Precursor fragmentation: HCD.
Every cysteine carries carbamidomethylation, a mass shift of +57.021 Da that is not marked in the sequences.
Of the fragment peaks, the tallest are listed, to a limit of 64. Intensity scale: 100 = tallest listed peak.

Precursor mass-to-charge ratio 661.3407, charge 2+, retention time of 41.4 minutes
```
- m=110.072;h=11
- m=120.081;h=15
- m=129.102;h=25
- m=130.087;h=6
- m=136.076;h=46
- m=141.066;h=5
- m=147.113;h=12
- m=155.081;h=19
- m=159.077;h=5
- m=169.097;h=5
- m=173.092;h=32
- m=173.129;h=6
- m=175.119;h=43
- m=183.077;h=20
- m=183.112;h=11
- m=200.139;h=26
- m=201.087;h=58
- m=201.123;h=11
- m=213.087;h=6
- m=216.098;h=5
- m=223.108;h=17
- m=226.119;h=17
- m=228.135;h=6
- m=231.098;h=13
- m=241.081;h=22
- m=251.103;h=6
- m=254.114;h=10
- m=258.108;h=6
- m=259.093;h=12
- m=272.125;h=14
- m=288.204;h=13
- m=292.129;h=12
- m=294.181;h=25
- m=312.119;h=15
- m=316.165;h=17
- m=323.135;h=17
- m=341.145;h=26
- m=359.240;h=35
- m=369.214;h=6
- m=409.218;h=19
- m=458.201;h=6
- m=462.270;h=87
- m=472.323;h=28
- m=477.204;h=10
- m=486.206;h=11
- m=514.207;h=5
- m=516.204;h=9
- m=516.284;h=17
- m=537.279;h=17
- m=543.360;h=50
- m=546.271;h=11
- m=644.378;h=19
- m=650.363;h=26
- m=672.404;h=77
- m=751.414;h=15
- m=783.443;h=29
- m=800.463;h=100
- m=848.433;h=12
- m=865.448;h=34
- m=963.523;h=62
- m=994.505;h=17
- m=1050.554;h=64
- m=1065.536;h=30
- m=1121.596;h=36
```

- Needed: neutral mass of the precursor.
  Mass (neutral) 1320.667 Da, computed as (m/z − 1.00728) × 2.

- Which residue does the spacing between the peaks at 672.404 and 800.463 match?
  The gap amounts to 128.059; the matching residue is glutamine (Q) at residue mass 128.059.

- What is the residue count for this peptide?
  12 residues.

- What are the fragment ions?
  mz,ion
288.204,y(2) +RL
359.240,y(3) +A
472.323,y(4) +L
543.360,y(5) +A
672.404,y(6) +E
800.463,y(7) +Q
963.523,y(8) +Y
1050.554,y(9) +S
1121.596,y(10) +A
201.087,b(2) +EA
272.125,b(3) +A
783.443,y(7)-NH3
183.077,b(2)-H2O
254.114,b(3)-H2O
341.145,b(4)-H2O
173.092,a(2)
141.066,AS-H2O internal
159.077,AS internal
223.108,SY-CO internal
251.103,SY internal
258.108,QE internal
292.129,YQ internal
136.076,imm(Y)

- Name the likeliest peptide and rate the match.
  EAASYQEALARL, 99%

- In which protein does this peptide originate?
  Glial fibrillary acidic protein (GFAP, P14136), residues 320 to 331.

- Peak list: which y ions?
  y2, y3, y4, y5, y6, y7, y8, y9 and y10.